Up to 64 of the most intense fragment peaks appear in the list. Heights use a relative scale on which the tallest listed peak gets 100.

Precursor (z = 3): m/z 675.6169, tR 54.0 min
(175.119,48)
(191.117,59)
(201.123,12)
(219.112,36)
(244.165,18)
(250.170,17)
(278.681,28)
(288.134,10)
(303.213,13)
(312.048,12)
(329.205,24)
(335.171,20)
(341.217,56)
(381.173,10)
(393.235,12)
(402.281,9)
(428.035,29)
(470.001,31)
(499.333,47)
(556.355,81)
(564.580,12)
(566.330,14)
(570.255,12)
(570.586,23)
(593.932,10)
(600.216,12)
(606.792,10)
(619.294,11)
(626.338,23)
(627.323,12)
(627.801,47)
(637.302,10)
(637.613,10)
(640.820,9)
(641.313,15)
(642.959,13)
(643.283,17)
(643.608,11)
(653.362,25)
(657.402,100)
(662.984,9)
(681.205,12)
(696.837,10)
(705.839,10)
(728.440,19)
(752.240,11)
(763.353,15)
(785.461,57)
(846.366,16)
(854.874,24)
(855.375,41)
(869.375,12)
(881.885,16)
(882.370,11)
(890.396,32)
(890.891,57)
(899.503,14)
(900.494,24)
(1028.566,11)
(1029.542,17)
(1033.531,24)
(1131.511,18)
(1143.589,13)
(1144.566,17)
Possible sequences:
#1 FAS(ph)DDEHDENGATGPVKR (confident, 99%)
Modified residues: phosphorylation on S3
Mass error: +0.8 ppm
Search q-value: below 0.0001
Protein's organism: Macaca mulatta
Order not fixed by the main ion series: F1-A2, S3-E6, H7-E9
Matched peaks: 175.119 = y1; 303.213 = y2; 402.281 = y3; 499.333 = y4; 250.170 = y4++; 556.355 = y5; 278.681 = y5++; 657.402 = y6; 329.205 = y6++; 728.440 = y7; 785.461 = y8; 393.235 = y8++; 899.503 = y9; 640.820 = y12++; 219.112 = b2; 854.874 = y16-H3PO4++; 890.396 = y17-H3PO4++; 288.134 = b3-H3PO4; 600.216 = b11-H3PO4++; 191.117 = a2; 642.959 = prec-H3PO4+++; 855.375 = y16-H3PO4++ isotope; 890.891 = y17-H3PO4++ isotope

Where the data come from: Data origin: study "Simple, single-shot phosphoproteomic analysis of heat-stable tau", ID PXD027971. The study covers Macaca mulatta and Rattus norvegicus. The sample: material: dorsolateral prefrontal cortex; time: 25.3 years of age; age group: aged; extract: heat-stable fraction, TiO2 phosphopeptide enrichment. The proteins had been digested by trypsin. Run on Q Exactive.